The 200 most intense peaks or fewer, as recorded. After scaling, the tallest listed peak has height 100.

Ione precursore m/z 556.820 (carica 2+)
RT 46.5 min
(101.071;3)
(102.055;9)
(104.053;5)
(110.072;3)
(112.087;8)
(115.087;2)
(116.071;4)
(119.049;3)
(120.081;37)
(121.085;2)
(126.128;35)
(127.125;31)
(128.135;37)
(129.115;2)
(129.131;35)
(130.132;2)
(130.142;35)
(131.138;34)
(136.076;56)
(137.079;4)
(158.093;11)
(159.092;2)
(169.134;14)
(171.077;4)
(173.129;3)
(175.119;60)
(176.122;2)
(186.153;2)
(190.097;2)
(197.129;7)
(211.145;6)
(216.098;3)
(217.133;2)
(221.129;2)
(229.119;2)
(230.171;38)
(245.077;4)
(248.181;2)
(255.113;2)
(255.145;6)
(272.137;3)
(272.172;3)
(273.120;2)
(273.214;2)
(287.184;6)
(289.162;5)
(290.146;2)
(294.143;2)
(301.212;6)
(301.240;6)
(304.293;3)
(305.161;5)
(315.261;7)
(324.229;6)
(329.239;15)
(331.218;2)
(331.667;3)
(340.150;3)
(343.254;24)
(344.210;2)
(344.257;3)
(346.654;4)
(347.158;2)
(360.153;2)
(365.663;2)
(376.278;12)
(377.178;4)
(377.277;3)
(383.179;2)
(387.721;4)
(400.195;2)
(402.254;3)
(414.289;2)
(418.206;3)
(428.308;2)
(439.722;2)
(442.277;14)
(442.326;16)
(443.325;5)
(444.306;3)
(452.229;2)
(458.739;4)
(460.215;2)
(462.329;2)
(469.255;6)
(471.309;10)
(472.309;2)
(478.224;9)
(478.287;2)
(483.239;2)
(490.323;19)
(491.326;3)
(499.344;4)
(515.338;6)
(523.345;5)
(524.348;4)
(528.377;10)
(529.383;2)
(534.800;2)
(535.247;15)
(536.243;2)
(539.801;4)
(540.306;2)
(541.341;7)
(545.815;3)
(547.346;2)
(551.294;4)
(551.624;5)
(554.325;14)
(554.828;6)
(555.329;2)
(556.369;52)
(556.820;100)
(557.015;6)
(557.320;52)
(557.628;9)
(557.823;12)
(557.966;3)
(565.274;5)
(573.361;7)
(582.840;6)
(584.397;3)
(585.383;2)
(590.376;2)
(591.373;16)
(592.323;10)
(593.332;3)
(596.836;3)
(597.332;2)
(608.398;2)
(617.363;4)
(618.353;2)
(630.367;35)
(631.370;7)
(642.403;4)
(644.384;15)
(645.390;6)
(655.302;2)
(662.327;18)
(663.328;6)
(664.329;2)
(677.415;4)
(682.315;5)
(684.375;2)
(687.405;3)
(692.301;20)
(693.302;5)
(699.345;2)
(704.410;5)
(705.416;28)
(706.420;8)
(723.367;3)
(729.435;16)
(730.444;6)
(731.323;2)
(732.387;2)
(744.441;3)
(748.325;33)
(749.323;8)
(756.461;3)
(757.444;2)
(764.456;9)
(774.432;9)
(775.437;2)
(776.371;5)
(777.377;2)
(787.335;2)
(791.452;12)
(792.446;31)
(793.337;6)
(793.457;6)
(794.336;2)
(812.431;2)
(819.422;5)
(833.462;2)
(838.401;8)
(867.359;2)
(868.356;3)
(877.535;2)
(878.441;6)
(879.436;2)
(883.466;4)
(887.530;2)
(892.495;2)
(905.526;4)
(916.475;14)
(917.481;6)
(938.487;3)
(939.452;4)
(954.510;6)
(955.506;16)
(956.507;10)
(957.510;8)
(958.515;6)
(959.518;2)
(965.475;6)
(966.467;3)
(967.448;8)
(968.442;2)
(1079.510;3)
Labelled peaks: 175.119 y1, 469.255 y3, 699.345 y5, 812.431 y6, 301.212 b1, 414.289 b2, 515.338 b3, 644.384 b4, 791.452 b5, 158.093 y1-NH3, 305.161 y2-NH3, 452.229 y3-NH3, 682.315 y5-NH3, 273.214 a1, 556.820 prec²⁺, 102.055 imm E, 112.087 imm R-NH3, 120.081 imm F, 129.115 imm R, 230.171 tag ion, 126.128 reporter, 127.125 reporter, 128.135 reporter, 129.131 reporter, 130.132 reporter, 130.142 reporter, 131.138 reporter, 121.085 imm F 13C, 176.122 y1 13C, 557.320 prec²⁺ 13C, 557.823 prec²⁺ 13C2, 645.390 b4 13C
Top candidate: (+229.16)-ALTEFFR - fairly confident, 90%
PTMs: a TMT 6/10/11-plex tag on the N-terminus
Chemical formula: C50[13C]4H82N11[15N]O13
Share of listed intensity explained: 37%
Protein: Abhydrolase domain containing 15 (Abhd15, A0ABK0LZK2)
Species: Rattus norvegicus
Observed mass: 1111.625 Da

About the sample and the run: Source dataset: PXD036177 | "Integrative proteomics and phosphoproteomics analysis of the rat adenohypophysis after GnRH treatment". Organism(s): Rattus norvegicus. Experimental condition: material: adenohypophysis; multiplexed conditions: negative control and GnRH (gonadorelin) treated. Digestion was done with trypsin. Data were collected with HCD fragmentation on Q Exactive HF.